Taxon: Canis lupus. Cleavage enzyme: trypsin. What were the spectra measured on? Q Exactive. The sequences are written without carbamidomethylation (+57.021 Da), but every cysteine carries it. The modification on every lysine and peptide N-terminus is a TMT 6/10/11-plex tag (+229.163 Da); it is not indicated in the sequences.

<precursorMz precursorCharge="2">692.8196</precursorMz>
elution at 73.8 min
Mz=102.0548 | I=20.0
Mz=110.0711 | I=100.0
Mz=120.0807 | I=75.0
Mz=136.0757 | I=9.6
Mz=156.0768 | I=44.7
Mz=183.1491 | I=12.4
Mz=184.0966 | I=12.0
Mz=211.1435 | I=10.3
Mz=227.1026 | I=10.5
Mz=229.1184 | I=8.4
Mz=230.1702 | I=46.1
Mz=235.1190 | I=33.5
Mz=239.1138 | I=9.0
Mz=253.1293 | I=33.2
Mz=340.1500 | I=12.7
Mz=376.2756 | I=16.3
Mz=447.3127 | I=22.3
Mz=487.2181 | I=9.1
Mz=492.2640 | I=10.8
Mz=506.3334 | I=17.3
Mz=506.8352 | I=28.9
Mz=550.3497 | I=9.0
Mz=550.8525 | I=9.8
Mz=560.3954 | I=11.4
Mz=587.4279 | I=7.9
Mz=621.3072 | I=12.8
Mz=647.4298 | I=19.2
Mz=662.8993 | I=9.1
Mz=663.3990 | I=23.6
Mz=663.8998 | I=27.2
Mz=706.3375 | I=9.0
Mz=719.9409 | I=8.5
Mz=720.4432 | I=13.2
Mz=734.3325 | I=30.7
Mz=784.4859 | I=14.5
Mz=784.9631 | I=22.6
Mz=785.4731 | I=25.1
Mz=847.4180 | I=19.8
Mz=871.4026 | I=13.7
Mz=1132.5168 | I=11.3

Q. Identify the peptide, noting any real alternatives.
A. FDEYSFNPH
How sure: 99%

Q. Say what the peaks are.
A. immonium E 102.0548, immonium H 110.0711, immonium F 120.0807, immonium Y 136.0757, y1 156.0768, intact tag 230.1702, y2-H2O 235.1190, y2 253.1293, b2 492.2640, b3 621.3072, b5 871.4026, b7 1132.5168